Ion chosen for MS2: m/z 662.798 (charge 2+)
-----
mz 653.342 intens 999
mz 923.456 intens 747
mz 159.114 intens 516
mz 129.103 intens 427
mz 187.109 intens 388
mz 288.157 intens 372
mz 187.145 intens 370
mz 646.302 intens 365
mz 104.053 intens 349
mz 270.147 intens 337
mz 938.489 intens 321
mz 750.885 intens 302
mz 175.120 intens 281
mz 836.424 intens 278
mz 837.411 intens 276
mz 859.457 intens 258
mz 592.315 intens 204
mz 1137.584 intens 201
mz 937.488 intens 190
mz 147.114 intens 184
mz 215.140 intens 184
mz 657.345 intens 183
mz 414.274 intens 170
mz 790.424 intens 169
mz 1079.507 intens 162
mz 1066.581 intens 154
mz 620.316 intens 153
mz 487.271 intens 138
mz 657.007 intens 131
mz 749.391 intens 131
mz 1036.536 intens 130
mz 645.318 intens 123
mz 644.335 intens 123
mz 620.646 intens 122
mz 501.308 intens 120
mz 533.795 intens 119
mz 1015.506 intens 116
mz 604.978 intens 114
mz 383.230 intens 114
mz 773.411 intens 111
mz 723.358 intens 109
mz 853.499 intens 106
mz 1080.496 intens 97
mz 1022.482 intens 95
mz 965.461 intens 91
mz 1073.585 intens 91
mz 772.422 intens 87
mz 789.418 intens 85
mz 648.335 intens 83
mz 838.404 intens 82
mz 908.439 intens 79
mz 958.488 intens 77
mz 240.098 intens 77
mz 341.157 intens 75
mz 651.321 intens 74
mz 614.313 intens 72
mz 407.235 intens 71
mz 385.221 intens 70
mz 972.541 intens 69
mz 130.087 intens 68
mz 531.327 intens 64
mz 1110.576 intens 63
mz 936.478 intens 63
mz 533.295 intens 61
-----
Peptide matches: {"GGMGGGANMGQM[+15.9949]LK": "90%"}
Chemical formula: C51H89N17O18S3; Calculated mass: 1323.5734 Da; Matched intensity: 17%; Bond coverage: 8 of 13; Protein: Nucleoid-associated protein DEACI_0491 (DEACI_0491, A0A8S0XUY3); Location: 5-18; Neutral mass: 1323.581 Da
Matched peaks: 104.053 is imm M, 129.103 is y1-H2O, 130.087 is y1-NH3, 147.114 is y1, 407.235 is y3, 592.315 is y5, 723.358 is y6, 908.439 is y8, 958.488 is y10-CH4SO, 965.461 is y9, 1015.506 is y11-CH4SO, 1022.482 is y10, 1079.507 is y11
Probable second peptide in the scan: SVTLSSTM[+15.9949]SPAVK, charge 2, m/z 662.35; its peaks: 187.109 is b2, 288.157 is b3, 414.274 is y4, 501.308 is y5, 749.391 is y7, 836.424 is y8, 923.456 is y9, 1036.536 is y10, 1137.584 is y11

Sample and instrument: Source species: Acididesulfobacillus acetoxydans. Recorded for this sample: strain: DSM 29876; material: cells; medium: anoxic basal medium with glycerol and yeast extract; time: mid-exponential phase; treatment: nitrate as electron acceptor (20 mM nitrate). The proteins had been digested by trypsin. MS/MS on Orbitrap Exploris 480, fragmentation by HCD.